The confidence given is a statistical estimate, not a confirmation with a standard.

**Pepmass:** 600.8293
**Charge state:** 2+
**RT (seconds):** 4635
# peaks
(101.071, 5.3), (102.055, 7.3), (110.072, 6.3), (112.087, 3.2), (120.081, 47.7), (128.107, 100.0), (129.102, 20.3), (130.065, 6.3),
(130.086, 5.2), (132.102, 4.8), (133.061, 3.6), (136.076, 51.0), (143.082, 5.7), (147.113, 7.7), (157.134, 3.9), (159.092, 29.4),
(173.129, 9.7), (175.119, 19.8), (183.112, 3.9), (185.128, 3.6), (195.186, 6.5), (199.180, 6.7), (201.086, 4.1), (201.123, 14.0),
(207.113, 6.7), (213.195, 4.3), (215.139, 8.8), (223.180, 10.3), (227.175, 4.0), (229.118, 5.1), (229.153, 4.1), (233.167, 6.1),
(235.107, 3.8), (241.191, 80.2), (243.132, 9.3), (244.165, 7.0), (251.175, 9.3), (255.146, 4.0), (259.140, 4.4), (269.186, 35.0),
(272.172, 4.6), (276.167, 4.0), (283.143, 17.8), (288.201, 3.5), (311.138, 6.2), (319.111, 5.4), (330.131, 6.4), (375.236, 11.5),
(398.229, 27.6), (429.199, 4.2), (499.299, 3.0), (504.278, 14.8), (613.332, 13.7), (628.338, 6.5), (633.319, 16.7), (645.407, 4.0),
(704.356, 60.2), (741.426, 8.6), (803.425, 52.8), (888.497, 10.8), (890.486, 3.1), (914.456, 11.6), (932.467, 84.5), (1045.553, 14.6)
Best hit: (+42.01)-LLEVAEEVTR [0.80]
Peak assignments: 175.119 y1, 276.167 y2, 375.236 y3, 504.278 y4, 633.319 y5, 704.356 y6, 803.425 y7, 932.467 y8, 1045.553 y9, 269.186 b2, 398.229 b3, 259.140 y2-17, 914.456 y8-18, 251.175 b2-18, 128.107 a1, 241.191 a2, 173.129 VT-28 internal, 183.112 VT-18 internal, 201.086 AE internal, 201.123 VT internal, 215.139 LE-28 internal, 229.118 EV internal, 243.132 LE internal, 330.131 AEE internal, 429.199 EVAE internal, 102.055 imm E, 112.087 imm R-17

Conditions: The specimen is from Drosophila melanogaster. Proteins were digested with trypsin. Spectra were recorded on Q Exactive using HCD fragmentation.